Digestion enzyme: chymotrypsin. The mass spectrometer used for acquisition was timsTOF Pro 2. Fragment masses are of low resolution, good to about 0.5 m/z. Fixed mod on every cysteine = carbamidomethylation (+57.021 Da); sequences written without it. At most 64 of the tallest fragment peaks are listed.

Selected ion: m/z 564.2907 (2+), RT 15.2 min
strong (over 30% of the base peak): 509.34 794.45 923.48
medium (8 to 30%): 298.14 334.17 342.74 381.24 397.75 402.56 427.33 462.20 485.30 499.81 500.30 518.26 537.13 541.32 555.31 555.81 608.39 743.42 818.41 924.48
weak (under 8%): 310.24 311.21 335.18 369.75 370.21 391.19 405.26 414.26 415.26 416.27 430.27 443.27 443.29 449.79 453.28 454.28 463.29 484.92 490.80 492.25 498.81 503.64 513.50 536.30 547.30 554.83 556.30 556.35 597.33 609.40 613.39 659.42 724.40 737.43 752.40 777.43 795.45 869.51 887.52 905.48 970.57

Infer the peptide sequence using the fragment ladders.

Precursor (2+) at m/z 564.2907: neutral mass 1126.567 Da.

Series: y; read from: C-terminus; start: water plus a proton (19.018):
y2 310.24: +291.22 = a mass that would fit C(+57.02) + M, or K/Q + Y
y3 381.24: +71.00 = A
y4 509.34: +128.10 = K/Q
y5 608.39: +99.05 = V
y6 737.43: +129.04 = E
y7 794.45: +57.02 = G
y8 923.48: +129.03 = E
From the last y ion up to MH+: 204.09 = a mass that would fit F + G, or G + M(+15.99)

The b series goes from the N-terminus, and its starting value is a proton (1.007):
b(n) 334.17: +333.16 = a mass that would fit F + W, or M(+15.99) + W
b(n) 391.19: +57.02 = G
b(n) 818.41: +427.22 = an unresolved gap
MH+ less water exceeds the last b ion by 291.15, corresponding to a mass that would fit C(+57.02) + M, or K/Q + Y

So far the sequence reads <204.09>EGEV(K/Q)A<291.22>, with masses in place of the unread parts.

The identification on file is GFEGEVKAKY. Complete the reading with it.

GF accounts for the 204.09 gap (calc. 204.090).
KY accounts for the 291.22 gap (calc. 291.158).
Peptide mass: 1126.566 Da (calculated).

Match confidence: 0.99
Peak identities:
m/z 310.24: y2
m/z 334.17: b3
m/z 381.24: y3
m/z 391.19: b4
m/z 397.75: y7++
m/z 462.20: y8++
m/z 509.34: y4
m/z 555.31: precursor-H2O++
m/z 608.39: y5
m/z 737.43: y6
m/z 777.43: y7-NH3
m/z 794.45: y7
m/z 795.45: y7 M+1
m/z 818.41: b8
m/z 905.48: y8-H2O
m/z 923.48: y8
m/z 924.48: y8 M+1